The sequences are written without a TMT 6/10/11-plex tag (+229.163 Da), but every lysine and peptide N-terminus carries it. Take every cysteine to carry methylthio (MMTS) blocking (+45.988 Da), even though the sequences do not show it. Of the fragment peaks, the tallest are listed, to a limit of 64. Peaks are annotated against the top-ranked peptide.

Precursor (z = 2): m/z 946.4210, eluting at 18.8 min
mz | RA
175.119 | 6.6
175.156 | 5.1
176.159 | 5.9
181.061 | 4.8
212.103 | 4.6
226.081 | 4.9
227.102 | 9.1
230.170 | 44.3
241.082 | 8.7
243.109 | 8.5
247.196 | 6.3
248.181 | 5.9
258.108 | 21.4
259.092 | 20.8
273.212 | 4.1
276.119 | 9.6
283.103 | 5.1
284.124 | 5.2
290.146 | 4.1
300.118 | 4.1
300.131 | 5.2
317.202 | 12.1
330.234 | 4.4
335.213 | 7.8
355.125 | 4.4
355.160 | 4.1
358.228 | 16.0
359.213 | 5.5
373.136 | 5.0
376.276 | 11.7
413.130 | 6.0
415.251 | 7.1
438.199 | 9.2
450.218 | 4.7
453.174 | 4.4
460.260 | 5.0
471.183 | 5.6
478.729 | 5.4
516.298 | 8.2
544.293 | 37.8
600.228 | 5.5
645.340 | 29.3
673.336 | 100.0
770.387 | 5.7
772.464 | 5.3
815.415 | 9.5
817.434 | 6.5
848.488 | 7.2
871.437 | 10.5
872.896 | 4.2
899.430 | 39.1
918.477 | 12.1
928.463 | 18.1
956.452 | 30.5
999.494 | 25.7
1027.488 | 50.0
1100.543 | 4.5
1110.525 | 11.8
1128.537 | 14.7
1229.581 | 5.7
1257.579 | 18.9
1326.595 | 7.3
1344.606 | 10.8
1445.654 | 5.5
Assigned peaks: 276.12 = y2; 358.23 = b1; 415.25 = b2; 544.29 = b3; 673.34 = b4; 770.39 = b5; 899.43 = b6; 956.45 = b7; 1027.49 = b8; 1128.54 = b9; 1257.58 = b10; 1344.61 = b11; 1445.65 = b12; 258.11 = y2-H2O; 259.09 = y2-NH3; 373.14 = y3-NH3; 1110.53 = b9-H2O; 1326.60 = b11-H2O; 330.23 = a1; 516.30 = a3; 645.34 = a4; 871.44 = a6; 928.46 = a7; 999.49 = a8; 1100.54 = a9; 1229.58 = a10; 227.10 = internal EP; 243.11 = internal NQ; 284.12 = internal PEG; 300.13 = internal GNQ; 355.16 = internal PEGA; 230.17 = cleaved tag
Matches:
1. QGEEPEGATESTGNQE (confidence 0.99)
PTMs: only the fixed ones | Mass error: -0.4 ppm | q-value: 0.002 | Residues whose order the peaks leave open: G13-N14, Q15-E16

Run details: Material from Mus musculus was analysed. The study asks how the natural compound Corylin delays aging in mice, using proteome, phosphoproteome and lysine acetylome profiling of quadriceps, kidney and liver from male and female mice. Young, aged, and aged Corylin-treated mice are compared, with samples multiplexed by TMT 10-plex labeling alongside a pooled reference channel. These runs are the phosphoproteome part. Sample details: strain: C57BL/6J; material: quadriceps muscle; extract: TiO2 phosphopeptide enrichment (acetyl-lysine flow-through); sex: male; mixed groups: young, aged, aged + Corylin, pooled reference. Proteolytic enzyme: trypsin. Which instrument? Orbitrap Fusion Lumos.